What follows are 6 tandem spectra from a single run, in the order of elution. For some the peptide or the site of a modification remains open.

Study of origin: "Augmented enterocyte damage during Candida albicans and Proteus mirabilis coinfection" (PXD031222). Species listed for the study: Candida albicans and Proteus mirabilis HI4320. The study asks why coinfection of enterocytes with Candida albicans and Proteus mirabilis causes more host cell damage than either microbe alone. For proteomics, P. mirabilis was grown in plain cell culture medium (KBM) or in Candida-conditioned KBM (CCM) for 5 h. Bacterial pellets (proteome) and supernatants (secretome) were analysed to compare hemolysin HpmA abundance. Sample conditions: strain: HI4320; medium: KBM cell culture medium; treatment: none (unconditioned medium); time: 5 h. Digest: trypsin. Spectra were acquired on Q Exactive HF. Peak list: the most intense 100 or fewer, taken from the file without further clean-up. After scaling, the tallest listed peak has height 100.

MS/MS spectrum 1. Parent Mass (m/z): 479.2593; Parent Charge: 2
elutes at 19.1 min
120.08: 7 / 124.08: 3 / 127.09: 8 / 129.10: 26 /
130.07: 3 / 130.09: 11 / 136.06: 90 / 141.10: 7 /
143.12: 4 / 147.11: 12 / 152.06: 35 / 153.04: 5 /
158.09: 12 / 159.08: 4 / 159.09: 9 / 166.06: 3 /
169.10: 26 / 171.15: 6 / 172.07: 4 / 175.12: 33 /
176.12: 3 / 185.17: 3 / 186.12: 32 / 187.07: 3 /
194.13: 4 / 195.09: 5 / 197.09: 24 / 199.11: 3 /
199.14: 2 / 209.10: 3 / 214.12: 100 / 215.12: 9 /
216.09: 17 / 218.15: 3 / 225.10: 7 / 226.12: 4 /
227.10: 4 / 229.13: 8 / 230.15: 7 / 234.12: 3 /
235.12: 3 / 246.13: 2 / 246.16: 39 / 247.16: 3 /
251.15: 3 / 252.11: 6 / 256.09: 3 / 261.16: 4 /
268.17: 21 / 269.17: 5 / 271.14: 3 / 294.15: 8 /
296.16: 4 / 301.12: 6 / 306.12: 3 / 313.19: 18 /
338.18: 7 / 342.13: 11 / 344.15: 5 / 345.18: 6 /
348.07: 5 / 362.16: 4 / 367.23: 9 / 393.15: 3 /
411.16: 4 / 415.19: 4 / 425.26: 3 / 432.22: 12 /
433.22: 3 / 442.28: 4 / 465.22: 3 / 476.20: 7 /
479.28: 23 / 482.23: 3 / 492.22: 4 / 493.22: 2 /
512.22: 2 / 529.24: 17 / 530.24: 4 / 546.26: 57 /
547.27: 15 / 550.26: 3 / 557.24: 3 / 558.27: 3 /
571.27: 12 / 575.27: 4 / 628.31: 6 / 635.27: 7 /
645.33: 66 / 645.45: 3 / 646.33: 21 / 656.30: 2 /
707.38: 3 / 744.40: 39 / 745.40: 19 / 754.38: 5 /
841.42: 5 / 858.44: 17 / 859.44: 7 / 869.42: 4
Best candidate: VNVVNGEAR
ID confidence: firm, 99%
Lower-ranked matches: nothing close
Peak annotations: 158.09 is y1-17, 159.08 is internal GE-28, 171.15 is internal VV-28, 172.07 is internal NG, 175.12 is y1, 176.12 is y1+i, 186.12 is a2, 187.07 is internal GE, 197.09 is b2-17, 199.14 is internal VV, 214.12 is b2, 215.12 is b2+i, 229.13 is y2-17, 246.16 is y2, 247.16 is y2+i, 271.14 is internal VNG, 296.16 is b3-17, 301.12 is internal NGE, 313.19 is b3, 415.19 is y4-17, 432.22 is y4, 433.22 is y4+i, 529.24 is y5-17, 530.24 is y5-17+i, 546.26 is y5, 547.27 is y5+i, 628.31 is y6-17, 645.33 is y6, 646.33 is y6+i, 744.40 is y7, 745.40 is y7+i, 841.42 is y8-17, 858.44 is y8, 859.44 is y8+i
Probably mixed in: SHHNVGGLPEDM[Oxidation]K, charge 3, m/z 479.56; its peaks: 147.11 is y1, 225.10 is b2, 294.15 is y2, 362.16 is b3, 476.20 is b4, 575.27 is b5, 635.27 is y5

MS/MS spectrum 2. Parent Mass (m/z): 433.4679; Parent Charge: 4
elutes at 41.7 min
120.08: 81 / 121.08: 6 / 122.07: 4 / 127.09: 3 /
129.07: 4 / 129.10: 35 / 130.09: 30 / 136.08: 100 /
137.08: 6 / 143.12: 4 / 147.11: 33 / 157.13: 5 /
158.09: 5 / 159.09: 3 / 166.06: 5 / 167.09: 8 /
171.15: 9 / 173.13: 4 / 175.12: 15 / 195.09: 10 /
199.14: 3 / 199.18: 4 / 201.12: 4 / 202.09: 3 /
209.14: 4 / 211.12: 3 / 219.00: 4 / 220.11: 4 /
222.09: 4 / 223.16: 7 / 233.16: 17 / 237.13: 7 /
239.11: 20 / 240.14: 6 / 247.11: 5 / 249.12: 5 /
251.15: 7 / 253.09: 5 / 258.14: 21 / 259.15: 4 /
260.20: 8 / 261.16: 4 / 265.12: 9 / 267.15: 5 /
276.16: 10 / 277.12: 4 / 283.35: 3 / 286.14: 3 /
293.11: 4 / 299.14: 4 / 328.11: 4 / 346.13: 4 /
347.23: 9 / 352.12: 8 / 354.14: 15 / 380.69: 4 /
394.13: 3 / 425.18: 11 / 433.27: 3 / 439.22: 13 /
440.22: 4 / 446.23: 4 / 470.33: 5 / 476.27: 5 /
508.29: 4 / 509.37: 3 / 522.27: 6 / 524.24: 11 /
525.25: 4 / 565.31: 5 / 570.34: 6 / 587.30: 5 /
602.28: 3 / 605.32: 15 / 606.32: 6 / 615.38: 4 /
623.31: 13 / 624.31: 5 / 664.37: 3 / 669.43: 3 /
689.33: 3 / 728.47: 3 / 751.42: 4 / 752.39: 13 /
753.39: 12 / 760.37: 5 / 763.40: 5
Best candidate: THDAVVHLQQYYEK
ID confidence: firm, 99%
Lower-ranked matches: nothing close
Peak annotations: 129.10 is y1-18, 130.09 is y1-17, 136.08 is immonium Y, 137.08 is immonium Y+i, 147.11 is y1, 171.15 is internal VV-28, 199.14 is internal VV, 209.14 is internal VH-28, 211.12 is a2, 223.16 is internal HL-28, 237.13 is internal VH, 239.11 is b2, 251.15 is internal HL, 253.09 is internal HD, 258.14 is y2-18, 259.15 is y2-18+i, 265.12 is internal YE-28, 276.16 is y2, 286.14 is internal DAV, 293.11 is internal YE, 354.14 is b3, 380.69 is b7^2, 425.18 is b4, 439.22 is y3, 440.22 is y3+i, 524.24 is b5, 525.25 is b5+i, 602.28 is y4, 623.31 is b6, 624.31 is b6+i, 760.37 is b7

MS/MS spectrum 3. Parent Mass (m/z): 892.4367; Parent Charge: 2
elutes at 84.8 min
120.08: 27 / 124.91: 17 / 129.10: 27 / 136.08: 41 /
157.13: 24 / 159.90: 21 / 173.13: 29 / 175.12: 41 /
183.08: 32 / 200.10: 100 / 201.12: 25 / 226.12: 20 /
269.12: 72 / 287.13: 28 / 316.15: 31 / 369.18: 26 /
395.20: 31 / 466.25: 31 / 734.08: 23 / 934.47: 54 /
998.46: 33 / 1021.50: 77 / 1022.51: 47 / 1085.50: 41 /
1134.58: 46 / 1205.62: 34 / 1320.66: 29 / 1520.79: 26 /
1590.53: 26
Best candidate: AQSLDALSSM[Oxidation]ANIAGYR
ID confidence: good, 90%
Lower-ranked matches: nothing close
Peak annotations: 136.08 is immonium Y, 173.13 is internal SL-28, 175.12 is y1, 183.08 is b2-17, 200.10 is b2, 201.12 is internal SL, 269.12 is b3-18, 287.13 is b3, 316.15 is internal SLD, 395.20 is y3, 466.25 is y4, 934.47 is y9-64, 998.46 is y9, 1021.50 is y10-64, 1022.51 is y10-64+i, 1085.50 is y10, 1320.66 is y13-64

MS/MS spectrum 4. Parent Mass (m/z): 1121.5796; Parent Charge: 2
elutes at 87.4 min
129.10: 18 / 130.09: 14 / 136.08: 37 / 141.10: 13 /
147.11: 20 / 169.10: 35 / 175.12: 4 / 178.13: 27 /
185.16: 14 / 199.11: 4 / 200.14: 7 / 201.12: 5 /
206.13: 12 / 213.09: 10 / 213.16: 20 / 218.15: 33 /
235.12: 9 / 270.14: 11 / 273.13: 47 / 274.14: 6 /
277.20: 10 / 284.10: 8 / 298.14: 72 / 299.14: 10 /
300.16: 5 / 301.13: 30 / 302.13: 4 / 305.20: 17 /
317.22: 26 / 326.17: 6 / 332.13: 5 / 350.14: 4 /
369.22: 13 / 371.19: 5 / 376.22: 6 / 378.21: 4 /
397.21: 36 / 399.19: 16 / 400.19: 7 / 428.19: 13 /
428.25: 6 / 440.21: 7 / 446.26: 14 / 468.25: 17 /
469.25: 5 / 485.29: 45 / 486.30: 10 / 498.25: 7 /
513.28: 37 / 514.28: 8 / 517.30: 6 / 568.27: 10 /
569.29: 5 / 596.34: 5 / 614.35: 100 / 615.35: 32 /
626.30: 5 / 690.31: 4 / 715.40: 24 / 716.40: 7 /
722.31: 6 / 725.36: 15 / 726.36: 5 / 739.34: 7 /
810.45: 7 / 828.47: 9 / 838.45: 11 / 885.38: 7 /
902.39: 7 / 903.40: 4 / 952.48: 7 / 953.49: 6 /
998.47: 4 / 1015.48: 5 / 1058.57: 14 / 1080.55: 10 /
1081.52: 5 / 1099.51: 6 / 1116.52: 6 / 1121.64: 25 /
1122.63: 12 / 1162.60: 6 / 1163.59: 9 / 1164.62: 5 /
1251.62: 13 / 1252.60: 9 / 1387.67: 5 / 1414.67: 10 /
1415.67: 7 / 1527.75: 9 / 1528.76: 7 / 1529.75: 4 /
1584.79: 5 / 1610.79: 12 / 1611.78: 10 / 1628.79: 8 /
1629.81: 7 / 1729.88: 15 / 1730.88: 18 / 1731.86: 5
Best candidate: LVYHPDINQGNYLTPAEVAK
ID confidence: firm, 99%
Lower-ranked matches: nothing close
Peak annotations: 129.10 is y1-18, 130.09 is y1-17, 136.08 is immonium Y, 141.10 is internal PA-28, 147.11 is y1, 169.10 is internal PA, 185.16 is a2, 199.11 is internal TP, 200.14 is y2-18, 201.12 is y2-17, 213.09 is internal PD, 213.16 is b2, 218.15 is y2, 235.12 is internal HP, 270.14 is internal TPA, 273.13 is internal YH-28, 274.14 is internal YH-28+i, 298.14 is internal PAE, 299.14 is internal PAE+i, 300.16 is internal AEV, 301.13 is internal YH, 302.13 is internal YH+i, 317.22 is y3, 326.17 is internal PDI, 350.14 is internal HPD, 371.19 is internal AEVA, 376.22 is b3, 397.21 is internal PAEV, 399.19 is internal TPAE, 400.19 is internal TPAE+i, 428.25 is y4-18, 440.21 is internal PDIN, 446.26 is y4, 468.25 is internal PAEVA, 469.25 is internal PAEVA+i, 485.29 is a4, 486.30 is a4+i, 513.28 is b4, 514.28 is b4+i, 517.30 is y5, 568.27 is internal PDINQ, 569.29 is b10^2, 596.34 is y6-18, 614.35 is y6, 615.35 is y6+i, 626.30 is b11^2, 715.40 is y7, 716.40 is y7+i, 725.36 is b6, 810.45 is a7, 828.47 is y8, 838.45 is b7, 952.48 is b8, 953.49 is b8+i, 1080.55 is b9, 1162.60 is y11, 1163.59 is y11+i, 1251.62 is b11, 1387.67 is y13-17, 1414.67 is b12, 1415.67 is b12+i, 1527.75 is b13, 1528.76 is b13+i, 1529.75 is b13+2i, 1610.79 is b14-18, 1611.78 is b14-18+i, 1628.79 is b14, 1729.88 is y16, 1730.88 is y16+i

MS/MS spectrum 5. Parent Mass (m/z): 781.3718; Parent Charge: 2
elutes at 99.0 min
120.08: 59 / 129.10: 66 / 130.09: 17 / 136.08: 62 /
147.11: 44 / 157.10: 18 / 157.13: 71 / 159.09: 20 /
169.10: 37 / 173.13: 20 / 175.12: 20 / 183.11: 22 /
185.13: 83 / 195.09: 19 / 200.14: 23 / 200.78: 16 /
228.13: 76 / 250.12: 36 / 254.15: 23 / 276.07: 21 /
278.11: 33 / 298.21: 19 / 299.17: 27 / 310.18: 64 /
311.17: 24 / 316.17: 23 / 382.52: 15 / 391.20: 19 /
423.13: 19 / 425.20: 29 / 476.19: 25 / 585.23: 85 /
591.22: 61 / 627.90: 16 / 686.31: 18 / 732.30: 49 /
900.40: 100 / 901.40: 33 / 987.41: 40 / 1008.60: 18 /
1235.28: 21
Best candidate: LAINYSPAFC[Carbamidomethyl]DYK
ID confidence: firm, 99%
Lower-ranked matches: nothing close
Peak annotations: 120.08 is immonium F, 129.10 is y1-18, 130.09 is y1-17, 136.08 is immonium Y, 147.11 is y1, 157.13 is a2, 169.10 is internal PA, 185.13 is b2, 200.14 is internal IN-28, 228.13 is internal IN, 250.12 is internal NY-28, 276.07 is internal C[Carbamidomethyl]D, 278.11 is internal NY, 298.21 is b3, 299.17 is internal AIN, 310.18 is y2, 316.17 is internal PAF, 391.20 is internal INY, 423.13 is internal FC[Carbamidomethyl]D, 425.20 is y3, 476.19 is internal PAFC[Carbamidomethyl], 585.23 is y4, 591.22 is internal PAFC[Carbamidomethyl]D, 732.30 is y5, 900.40 is y7, 987.41 is y8

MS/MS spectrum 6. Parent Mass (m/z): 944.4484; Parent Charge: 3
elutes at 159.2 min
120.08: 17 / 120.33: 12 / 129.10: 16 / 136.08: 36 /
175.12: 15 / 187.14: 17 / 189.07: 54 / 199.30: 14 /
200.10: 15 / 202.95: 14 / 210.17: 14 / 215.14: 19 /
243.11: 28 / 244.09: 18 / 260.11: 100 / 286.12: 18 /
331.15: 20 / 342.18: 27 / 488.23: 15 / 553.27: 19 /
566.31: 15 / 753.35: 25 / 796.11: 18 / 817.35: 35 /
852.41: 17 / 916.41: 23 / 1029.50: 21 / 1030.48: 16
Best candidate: MGAMATINQVLDQETAQLVAEEM[Oxidation]GHK
ID confidence: tentative, 60%
Lower-ranked matches: nothing close
Peak annotations: 129.10 is y1-18, 189.07 is b2, 260.11 is b3, 331.15 is internal GAMA, 342.18 is internal NQV, 488.23 is y4, 553.27 is y5-64, 753.35 is y7-64, 817.35 is y7, 916.41 is y8, 1029.50 is y9